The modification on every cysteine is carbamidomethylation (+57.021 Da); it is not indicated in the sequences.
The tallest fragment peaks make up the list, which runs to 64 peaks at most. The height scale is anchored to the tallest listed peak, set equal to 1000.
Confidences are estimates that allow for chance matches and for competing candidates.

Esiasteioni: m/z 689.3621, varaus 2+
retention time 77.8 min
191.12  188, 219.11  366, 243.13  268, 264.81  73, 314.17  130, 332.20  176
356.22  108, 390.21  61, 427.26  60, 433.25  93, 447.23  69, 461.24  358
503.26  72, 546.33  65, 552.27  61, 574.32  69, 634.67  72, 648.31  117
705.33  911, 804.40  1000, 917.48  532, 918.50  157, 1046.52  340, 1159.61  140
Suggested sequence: FALEIVGNSANSR
Match probability: 0.99
Competing matches: nothing close
Formula: C59H96N18O20
Monoisotopic mass: 1376.7048 Da
Share of listed intensity explained: 89%
Bond coverage: 7 of 12
Source protein: Xanthine dehydrogenase (BV898_07546, A0A1W0WT67)
Annotation:
  191.12 a2
  219.11 b2
  243.13 internal LE
  314.17 internal ALE
  332.20 b3
  356.22 internal LEI
  433.25 a4
  447.23 y4
  461.24 b4
  574.32 b5
  648.31 y6
  705.33 y7
  804.40 y8
  917.48 y9
  1046.52 y10
  1159.61 y11

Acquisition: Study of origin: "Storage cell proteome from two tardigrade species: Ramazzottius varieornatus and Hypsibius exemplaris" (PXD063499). The study covers Ramazzottius varieornatus and Hypsibius exemplaris. The proteins were cleaved with trypsin. Instrument used: Orbitrap Exploris 480. Fragmentation used: HCD.